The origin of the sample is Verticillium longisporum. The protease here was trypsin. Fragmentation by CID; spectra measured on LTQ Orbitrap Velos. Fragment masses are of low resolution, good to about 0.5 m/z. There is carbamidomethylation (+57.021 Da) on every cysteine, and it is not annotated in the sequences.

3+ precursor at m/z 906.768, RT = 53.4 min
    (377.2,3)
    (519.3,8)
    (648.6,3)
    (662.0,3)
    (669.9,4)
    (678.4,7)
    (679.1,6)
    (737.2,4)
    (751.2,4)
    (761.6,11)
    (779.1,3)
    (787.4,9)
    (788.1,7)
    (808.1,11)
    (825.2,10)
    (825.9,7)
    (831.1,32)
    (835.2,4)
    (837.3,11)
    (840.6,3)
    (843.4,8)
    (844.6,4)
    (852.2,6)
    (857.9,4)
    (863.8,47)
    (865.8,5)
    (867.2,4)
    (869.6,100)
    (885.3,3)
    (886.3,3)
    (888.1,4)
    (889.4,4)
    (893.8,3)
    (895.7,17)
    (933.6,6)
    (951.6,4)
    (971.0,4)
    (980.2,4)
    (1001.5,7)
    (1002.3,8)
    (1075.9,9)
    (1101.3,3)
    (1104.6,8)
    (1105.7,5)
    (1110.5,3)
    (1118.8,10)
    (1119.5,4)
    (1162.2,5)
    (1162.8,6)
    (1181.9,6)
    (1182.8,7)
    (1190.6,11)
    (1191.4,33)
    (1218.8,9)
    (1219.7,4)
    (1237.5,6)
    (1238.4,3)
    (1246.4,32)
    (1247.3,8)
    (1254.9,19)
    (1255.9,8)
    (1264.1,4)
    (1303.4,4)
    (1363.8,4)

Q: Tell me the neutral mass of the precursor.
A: Computed: 2717.282 Da. Method: (m/z − 1.00728) × 3.

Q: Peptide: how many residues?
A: Length: 25 residues.

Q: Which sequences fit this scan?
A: LPQGSSFWLEFAHNGNGDIEAATTR 99%

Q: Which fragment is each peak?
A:
y3 377.2
y5 519.3
y6 648.6
y13++ 678.4
b13++ 751.2
y7 761.6
y15++ 787.4
b14++ 808.1
y16++ 852.2
b16++ 893.8
y9 933.6
y18++ 1001.5
y11 1104.6
y11 isotope 1105.7
y20++ 1118.8
y21++ 1162.2
y22++ 1190.6
y12 1218.8
y12 isotope 1219.7
y23++ 1254.9
y24++ 1303.4
b12 1363.8